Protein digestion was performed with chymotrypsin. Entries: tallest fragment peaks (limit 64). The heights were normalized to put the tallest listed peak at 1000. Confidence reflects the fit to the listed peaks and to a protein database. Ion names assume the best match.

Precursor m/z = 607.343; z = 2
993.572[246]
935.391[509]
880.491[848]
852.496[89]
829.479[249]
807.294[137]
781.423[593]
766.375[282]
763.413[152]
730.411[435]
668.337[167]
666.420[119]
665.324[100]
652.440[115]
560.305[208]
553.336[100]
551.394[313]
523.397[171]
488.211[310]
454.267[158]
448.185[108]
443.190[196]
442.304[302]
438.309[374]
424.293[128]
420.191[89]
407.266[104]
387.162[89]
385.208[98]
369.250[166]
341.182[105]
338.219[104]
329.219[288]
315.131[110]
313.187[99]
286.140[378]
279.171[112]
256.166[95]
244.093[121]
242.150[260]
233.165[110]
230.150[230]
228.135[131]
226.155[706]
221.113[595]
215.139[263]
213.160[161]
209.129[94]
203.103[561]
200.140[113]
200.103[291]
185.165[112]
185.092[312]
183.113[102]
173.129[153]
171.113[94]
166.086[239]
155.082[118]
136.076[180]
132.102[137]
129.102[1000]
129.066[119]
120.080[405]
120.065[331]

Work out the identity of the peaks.
y(1)+ +T (120.065), y(2)+ +T (221.113), b(2)+ +AG (129.066), b(3)+ +A (200.103), b(5)+ +QD (443.190), b(7)+ +PK (668.337), b(8)+ +I (781.423), b(9)+ +V (880.491), b(10)+ +I (993.572), y(2)-H2O+ (203.103), b(8)-H2O+ (763.413), a(9)+ (852.496), internal-AQD (315.131), internal-DPK (341.182), internal-PKIV (438.309), internal-DPKI (454.267), internal-PKIVI (551.394), internal-PKIVIT (652.440)

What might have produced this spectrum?
AGAQDPKIVITT
How sure: near certain